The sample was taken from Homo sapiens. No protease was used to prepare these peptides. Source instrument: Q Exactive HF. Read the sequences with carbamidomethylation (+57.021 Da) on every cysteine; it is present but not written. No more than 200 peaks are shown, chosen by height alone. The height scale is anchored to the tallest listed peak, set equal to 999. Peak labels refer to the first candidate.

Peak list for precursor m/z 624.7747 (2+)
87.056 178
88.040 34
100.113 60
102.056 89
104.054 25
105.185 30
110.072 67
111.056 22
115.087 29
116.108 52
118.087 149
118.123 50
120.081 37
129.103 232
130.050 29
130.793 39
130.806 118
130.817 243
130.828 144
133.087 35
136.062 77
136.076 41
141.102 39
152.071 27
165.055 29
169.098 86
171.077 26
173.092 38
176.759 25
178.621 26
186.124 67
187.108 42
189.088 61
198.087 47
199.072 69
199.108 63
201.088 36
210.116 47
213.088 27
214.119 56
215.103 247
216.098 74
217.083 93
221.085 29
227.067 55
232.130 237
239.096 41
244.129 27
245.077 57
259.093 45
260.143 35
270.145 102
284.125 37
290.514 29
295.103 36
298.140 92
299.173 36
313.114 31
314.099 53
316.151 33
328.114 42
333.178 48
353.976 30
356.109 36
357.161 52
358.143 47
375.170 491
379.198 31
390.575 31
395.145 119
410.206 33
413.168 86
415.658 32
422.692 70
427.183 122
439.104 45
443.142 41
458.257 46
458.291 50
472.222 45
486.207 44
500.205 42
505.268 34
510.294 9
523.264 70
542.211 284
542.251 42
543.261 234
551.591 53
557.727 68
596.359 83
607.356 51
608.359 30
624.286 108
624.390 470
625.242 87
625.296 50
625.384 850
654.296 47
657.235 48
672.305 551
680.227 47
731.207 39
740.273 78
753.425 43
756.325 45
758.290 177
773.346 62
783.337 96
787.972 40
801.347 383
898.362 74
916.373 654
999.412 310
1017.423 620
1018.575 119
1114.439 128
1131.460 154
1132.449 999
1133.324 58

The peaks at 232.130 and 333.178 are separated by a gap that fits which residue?
Gap of 101.048 observed, consistent with residue mass 101.048 for threonine (T).

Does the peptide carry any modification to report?
The answer is no.

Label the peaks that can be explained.
87.056 [Imm-N], 88.040 [Imm-D], 102.056 [Imm-E], 104.054 [Imm-M], 118.087 [y1], 141.102 [PA-CO internal], 169.098 [PA internal], 173.092 [AE-CO internal], 189.088 [DT-CO internal], 198.087 [TN-H2O internal], 199.072 [DT-H2O internal], 201.088 [AE internal], 213.088 [DP internal], 214.119 [y2-H2O], 215.103 [y2-NH3], 216.098 [TN internal], 217.083 [DT internal], 227.067 [ED-H2O internal], 232.130 [y2], 245.077 [ED internal], 259.093 [EE internal], 260.143 [b2], 284.125 [DPA internal], 298.140 [PAE internal], 316.151 [y3-NH3], 333.178 [y3], 357.161 [b3-H2O], 358.143 [b3-NH3], 375.170 [b3], 413.168 [DPAE internal], 427.183 [PAEE internal], 472.222 [b4], 500.205 [b9-H2O++], 542.211 [PAEED internal], 543.261 [b5], 557.727 [b10-NH3++], 654.296 [b6-H2O], 672.305 [b6], 783.337 [b7-H2O], 801.347 [b7], 898.362 [b8-H2O], 916.373 [b8], 999.412 [b9-H2O], 1017.423 [b9], 1114.439 [b10-NH3], 1131.460 [b10]

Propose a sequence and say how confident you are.
KMDPAEEDTNV [0.99]